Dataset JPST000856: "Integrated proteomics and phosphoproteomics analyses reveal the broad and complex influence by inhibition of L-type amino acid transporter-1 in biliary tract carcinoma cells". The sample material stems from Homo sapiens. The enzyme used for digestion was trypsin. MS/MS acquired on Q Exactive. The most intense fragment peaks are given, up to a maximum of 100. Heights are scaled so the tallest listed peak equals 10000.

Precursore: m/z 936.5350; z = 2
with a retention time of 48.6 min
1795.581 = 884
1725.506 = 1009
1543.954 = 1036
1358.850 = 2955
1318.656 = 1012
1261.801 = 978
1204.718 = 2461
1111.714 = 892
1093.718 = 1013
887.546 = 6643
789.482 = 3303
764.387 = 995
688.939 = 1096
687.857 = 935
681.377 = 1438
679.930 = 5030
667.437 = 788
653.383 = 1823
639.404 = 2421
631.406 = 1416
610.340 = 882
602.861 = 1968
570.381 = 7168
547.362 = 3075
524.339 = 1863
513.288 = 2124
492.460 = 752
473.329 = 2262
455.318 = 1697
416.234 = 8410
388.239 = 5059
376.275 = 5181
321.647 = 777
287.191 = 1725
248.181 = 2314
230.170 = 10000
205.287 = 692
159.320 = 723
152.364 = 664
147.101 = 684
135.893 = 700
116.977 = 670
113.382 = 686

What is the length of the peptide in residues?
11 residues in total.

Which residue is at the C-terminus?
Lysine [K].

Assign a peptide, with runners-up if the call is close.
[TMT6plex]-GEPPAPK[TMT6plex]S[Phospho]PPK[TMT6plex]
How sure: 99%

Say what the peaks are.
whole tag = 230.170; b1 = 287.191; y1 = 376.275; a2 = 388.239; b2 = 416.234; y2-H2O = 455.318; y2 = 473.329; b3 = 513.288; y6-H3PO4++ = 547.362; y3 = 570.381; b8-H3PO4++ = 602.861; b4 = 610.340; y8-H3PO4++ = 631.406; y4-H3PO4 = 639.404; a5 = 653.383; y9-H3PO4++ = 679.930; b5 = 681.377; prec-H3PO4++ = 887.546; y6-H3PO4 = 1093.718; b8-H3PO4 = 1204.718; y8-H3PO4 = 1261.801; y9-H3PO4 = 1358.850

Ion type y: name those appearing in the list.
y1, y2 and y3.

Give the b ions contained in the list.
b1, b2, b3, b4 and b5.

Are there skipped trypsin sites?
n = 1; after K7.

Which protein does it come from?
Formin-like protein 1 (FMNL1, O95466), residues 1024 to 1034.